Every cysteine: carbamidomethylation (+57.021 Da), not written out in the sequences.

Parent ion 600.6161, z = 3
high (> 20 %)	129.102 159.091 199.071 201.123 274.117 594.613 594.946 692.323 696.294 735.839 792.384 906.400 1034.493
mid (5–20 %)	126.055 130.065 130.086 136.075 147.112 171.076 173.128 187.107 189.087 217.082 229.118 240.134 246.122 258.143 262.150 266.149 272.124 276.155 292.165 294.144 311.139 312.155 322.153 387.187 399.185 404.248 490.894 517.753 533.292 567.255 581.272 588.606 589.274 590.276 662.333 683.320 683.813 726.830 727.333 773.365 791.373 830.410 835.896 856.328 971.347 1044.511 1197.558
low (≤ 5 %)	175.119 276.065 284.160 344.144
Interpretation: ESLSWYKDEEEKEK - 0.99
Modifications: none
Formula: C79H118N18O30
Calculated monoisotopic mass: 1798.8261 Da
Precursor error: +0.2 ppm
Protein match: Dynamin-2 (DNM2, P50570)
Position in protein: 548-561
Peaks accounted for: 129.102: y1-H2O, 130.086: y1-NH3, 136.075: imm(Y), 147.112: y1, 159.091: imm(W), 173.128: internal-SL-CO, 189.087: a2, 199.071: b2-H2O, 201.123: internal-SL, 217.082: b2, 246.122: internal-SW-CO, 258.143: y2-H2O, 274.117: internal-SW, 276.155: y2, 292.165: internal-YK, 312.155: b3-H2O, 387.187: y6-H2O++, 399.185: b4-H2O, 404.248: y3, 490.894: y11+++, 517.753: y8++, 533.292: y4, 590.276: y9-H2O++, 594.613: parent-H2O+++, 594.946: parent-NH3+++, 662.333: y5, 683.320: y10-H2O++, 683.813: y10-NH3++, 692.323: y10++, 726.830: y11-H2O++, 727.333: y11-NH3++, 735.839: y11++, 773.365: y6-H2O, 791.373: y6, 792.384: y12++, 835.896: y13++, 906.400: y7, 1034.493: y8, 1197.558: y9

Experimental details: The specimen is from Homo sapiens. Recorded for this sample: strain: K562; treatment: none (nuclear proteome); extract: nuclear extract, FASP digest; method: label-free, SAX fractionation; fraction: SAX pH 3. Fragmentation = HCD.